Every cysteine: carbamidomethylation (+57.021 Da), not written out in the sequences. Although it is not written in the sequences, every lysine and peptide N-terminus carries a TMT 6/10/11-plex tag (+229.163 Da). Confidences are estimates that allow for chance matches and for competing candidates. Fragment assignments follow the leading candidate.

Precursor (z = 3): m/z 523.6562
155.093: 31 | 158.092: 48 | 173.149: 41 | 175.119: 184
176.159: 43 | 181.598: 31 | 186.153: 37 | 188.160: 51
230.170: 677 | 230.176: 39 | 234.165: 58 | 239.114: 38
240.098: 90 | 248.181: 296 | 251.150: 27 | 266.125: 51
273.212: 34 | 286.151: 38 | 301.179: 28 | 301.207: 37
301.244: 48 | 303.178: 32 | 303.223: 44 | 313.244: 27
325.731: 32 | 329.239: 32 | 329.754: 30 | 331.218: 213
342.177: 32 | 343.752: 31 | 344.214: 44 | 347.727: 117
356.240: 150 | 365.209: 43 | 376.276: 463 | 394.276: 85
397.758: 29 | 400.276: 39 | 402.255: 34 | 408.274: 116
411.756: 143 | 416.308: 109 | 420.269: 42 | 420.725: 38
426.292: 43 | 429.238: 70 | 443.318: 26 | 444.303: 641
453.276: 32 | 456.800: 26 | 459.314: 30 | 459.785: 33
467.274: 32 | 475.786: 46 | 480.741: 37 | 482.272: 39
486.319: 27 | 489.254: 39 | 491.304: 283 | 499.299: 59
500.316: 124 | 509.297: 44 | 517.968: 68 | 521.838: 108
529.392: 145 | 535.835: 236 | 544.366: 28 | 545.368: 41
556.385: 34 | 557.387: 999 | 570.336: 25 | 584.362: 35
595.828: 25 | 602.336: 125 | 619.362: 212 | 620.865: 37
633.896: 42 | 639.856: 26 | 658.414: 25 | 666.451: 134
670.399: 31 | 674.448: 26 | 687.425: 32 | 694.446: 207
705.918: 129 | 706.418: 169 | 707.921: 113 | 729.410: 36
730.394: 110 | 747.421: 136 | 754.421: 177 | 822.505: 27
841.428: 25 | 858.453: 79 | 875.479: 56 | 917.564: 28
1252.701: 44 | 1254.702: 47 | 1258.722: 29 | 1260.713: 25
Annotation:
175.12 y1 +R
303.18 y2 +Q
499.30 y4 +PV
570.34 y5 +A
754.42 y7 +PS
620.87 y9²⁺ +KE
329.24 b1 +V
343.75 b2²⁺ +K
408.27 b3²⁺ +E
456.80 b4²⁺ +P
500.32 b5²⁺ +S
535.84 b6²⁺ +A
584.36 b7²⁺ +P
633.90 b8²⁺ +V
158.09 y1-NH3
286.15 y2-NH3
482.27 y4-NH3
301.24 a1
230.17 cleaved tag
Proposed sequence: VKEPSAPVQR, 99%
Formula: C64[13C]8H123N17[15N]2O19; Calculated monoisotopic mass: 1567.9452 Da; Intensity explained: 21%; Bonds covered: 9 of 9; Organism: Rattus norvegicus; Precursor neutral mass: 1567.947 Da; Order not shown by the fragments: none

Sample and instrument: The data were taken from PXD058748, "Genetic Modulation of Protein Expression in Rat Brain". Sample from Rattus norvegicus. Conditions of this sample: material: whole brain. Enzymatic digestion was performed using trypsin. Fragmentation was carried out by HCD, with Orbitrap Fusion as the instrument.